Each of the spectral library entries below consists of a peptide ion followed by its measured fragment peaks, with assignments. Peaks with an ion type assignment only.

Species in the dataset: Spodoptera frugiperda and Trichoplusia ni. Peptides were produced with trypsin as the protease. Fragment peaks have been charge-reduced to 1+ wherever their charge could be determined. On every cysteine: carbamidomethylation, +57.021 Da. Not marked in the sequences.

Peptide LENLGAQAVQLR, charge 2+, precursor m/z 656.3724
```text
Masse 175.119 Int. 56 y1
Masse 200.140 Int. 100 int(NL-28)
Masse 215.139 Int. 121 a2
Masse 226.082 Int. 12 int(EN-18)
Masse 228.135 Int. 50 int(NL)
Masse 243.134 Int. 183 b2
Masse 244.093 Int. 39 int(EN)
Masse 285.155 Int. 23 int(NLG)
Masse 288.204 Int. 26 y2
Masse 339.167 Int. 34 b3-18
Masse 357.177 Int. 238 b3
Masse 399.236 Int. 22 y3-17
Masse 416.262 Int. 82 y3
Masse 515.331 Int. 79 y4
Masse 586.366 Int. 148 y5
Masse 697.406 Int. 20 y6-17
Masse 714.425 Int. 226 y6
Masse 785.465 Int. 224 y7
Masse 825.454 Int. 35 y8-17
Masse 842.485 Int. 1000 y8
Masse 955.570 Int. 203 y9
Masse 1052.590 Int. 37 y10-17
Masse 1069.617 Int. 280 y10
Masse 1198.647 Int. 23 y11
```
Assignment confidence: 0.99

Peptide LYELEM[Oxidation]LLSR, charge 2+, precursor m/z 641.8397
```text
Masse 136.076 Int. 619 immonium Y
Masse 175.120 Int. 161 y1
Masse 249.161 Int. 1000 a2
Masse 262.151 Int. 134 y2
Masse 277.156 Int. 412 b2
Masse 764.394 Int. 184 y6
Masse 813.482 Int. 166 y7-64
Masse 877.480 Int. 373 y7
Masse 942.531 Int. 733 y8-64
Masse 1006.525 Int. 832 y8
```
Assignment confidence: 0.99

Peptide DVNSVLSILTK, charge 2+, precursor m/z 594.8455
```text
Masse 129.102 Int. 11 y1-18
Masse 130.087 Int. 12 y1-17
Masse 147.113 Int. 45 y1
Masse 173.130 Int. 11 int(LS-28)
Masse 174.088 Int. 42 int(NS-28)
Masse 184.072 Int. 37 int(NS-18)
Masse 187.108 Int. 1000 a2
Masse 187.143 Int. 37 int(LT-28)
Masse 197.129 Int. 44 int(LT-18)
Masse 199.181 Int. 31 int(IL-28)
Masse 201.124 Int. 414 int(LS)
Masse 202.082 Int. 71 int(NS)
Masse 214.118 Int. 18 int(VN)
Masse 215.103 Int. 248 b2
Masse 215.139 Int. 63 int(LT)
Masse 227.176 Int. 11 int(IL)
Masse 230.150 Int. 16 y2-18
Masse 248.161 Int. 140 y2
Masse 296.197 Int. 59 int(LSI-18)
Masse 300.194 Int. 14 int(SVL)
Masse 301.153 Int. 73 a3
Masse 314.208 Int. 42 int(LSI)
Masse 329.146 Int. 114 b3
Masse 361.246 Int. 141 y3
Masse 398.168 Int. 183 b4-18
Masse 414.236 Int. 14 int(NSVL)
Masse 415.253 Int. 18 int(SILT)
Masse 416.178 Int. 94 b4
Masse 474.330 Int. 81 y4
Masse 478.794 Int. 38 y9-18^2
Masse 479.289 Int. 13 y9-17^2
Masse 497.235 Int. 50 b5-18
Masse 561.361 Int. 295 y5
Masse 674.445 Int. 731 y6
Masse 773.513 Int. 339 y7
Masse 860.548 Int. 369 y8
Masse 956.577 Int. 46 y9-18
Masse 957.565 Int. 171 y9-17
Masse 974.588 Int. 646 y9
```
Assignment confidence: 0.99

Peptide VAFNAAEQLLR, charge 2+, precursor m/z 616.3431
```text
Masse 120.081 Int. 998 immonium F
Masse 143.118 Int. 146 a2
Masse 171.112 Int. 297 b2
Masse 175.119 Int. 313 y1
Masse 529.351 Int. 143 y4
Masse 658.393 Int. 346 y5
Masse 729.432 Int. 858 y6
Masse 800.471 Int. 621 y7
Masse 914.502 Int. 1000 y8
Masse 944.507 Int. 449 b9
Masse 1044.559 Int. 90 y9-17
Masse 1061.580 Int. 422 y9
Masse 1132.599 Int. 105 y10
```
Assignment confidence: 0.99